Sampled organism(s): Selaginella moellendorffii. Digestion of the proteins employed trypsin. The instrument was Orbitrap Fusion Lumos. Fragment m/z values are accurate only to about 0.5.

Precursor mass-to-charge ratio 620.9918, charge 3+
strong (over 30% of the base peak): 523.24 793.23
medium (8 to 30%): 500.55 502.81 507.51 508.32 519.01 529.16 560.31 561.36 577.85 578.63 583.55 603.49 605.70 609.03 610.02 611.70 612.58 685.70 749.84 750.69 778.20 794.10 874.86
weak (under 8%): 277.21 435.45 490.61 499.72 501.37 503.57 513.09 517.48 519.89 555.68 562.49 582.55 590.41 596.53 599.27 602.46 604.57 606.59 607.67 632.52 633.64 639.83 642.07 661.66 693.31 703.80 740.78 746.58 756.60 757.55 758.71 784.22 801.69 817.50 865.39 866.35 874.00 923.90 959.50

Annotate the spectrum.
- 277.21: b2+
- 523.24: y14-H2O+++
- 529.16: y14+++
- 577.85: y10++
- 583.55: y15+++
- 685.70: y12++
- 749.84: y13++
- 793.23: y14++ or b14++
- 874.86: y15++

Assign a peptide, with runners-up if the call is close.
LYSQSQGVEIPHFVTR - 0.99

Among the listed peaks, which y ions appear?
y10, y12, y13, y14 and y15.